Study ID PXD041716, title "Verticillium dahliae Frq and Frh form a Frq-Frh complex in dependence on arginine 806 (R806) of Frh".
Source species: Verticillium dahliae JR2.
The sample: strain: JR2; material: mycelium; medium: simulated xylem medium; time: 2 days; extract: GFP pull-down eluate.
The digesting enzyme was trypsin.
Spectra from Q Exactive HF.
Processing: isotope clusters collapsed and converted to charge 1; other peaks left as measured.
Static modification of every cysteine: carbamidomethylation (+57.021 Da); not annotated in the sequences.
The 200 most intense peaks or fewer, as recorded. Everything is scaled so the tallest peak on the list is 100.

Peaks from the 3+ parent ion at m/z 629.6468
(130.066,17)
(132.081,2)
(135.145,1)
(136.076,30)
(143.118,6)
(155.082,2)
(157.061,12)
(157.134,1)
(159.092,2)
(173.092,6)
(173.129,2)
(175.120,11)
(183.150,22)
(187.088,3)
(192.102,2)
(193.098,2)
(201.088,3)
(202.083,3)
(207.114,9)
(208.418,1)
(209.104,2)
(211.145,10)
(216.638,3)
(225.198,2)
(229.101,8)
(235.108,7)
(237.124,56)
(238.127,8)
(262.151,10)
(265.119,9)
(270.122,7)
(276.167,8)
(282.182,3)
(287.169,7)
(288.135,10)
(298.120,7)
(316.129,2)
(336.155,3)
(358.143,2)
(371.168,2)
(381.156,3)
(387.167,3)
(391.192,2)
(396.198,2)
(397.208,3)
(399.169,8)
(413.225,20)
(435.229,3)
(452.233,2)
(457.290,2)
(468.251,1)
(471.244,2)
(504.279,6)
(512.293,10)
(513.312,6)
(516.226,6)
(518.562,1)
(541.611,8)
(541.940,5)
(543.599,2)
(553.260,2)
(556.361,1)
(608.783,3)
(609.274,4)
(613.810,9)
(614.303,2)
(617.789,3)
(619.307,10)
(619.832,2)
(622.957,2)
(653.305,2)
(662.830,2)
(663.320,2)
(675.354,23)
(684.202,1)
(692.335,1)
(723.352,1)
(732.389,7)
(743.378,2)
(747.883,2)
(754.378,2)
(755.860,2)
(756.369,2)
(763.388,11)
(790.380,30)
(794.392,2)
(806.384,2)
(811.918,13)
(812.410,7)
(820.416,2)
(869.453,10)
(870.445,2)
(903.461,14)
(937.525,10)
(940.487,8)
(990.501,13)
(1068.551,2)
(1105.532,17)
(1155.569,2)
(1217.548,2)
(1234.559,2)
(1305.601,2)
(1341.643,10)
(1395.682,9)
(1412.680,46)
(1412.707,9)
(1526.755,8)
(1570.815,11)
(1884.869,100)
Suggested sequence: TYPLADASQAHIDLESR
Confidence: 99%
Modifications: none
Explained intensity: 34%
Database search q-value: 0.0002
Protein match: Probable quinone oxidoreductase (BJF96_g8850, A0A2J8EYR9)
Position in protein: 308-324
Taxon: Verticillium dahliae
Identified fragments: 175.120 is y1; 262.151 is y2; 391.192 is y3; 504.279 is y4; 619.307 is y5; 732.389 is y6; 869.453 is y7; 435.229 is y7++; 940.487 is y8; 1068.551 is y9; 1155.569 is y10; 613.810 is y11++; 1341.643 is y12; 1412.680 is y13; 763.388 is y14++; 811.918 is y15++; 541.611 is y15+++; 265.119 is b2; 692.335 is b13++; 754.378 is y14-H2O++; 237.124 is a2; 282.182 is int(PLA); 397.208 is int(PLAD); 471.244 is int(IDLE); 136.076 is immonium Y; 238.127 is a2 M+1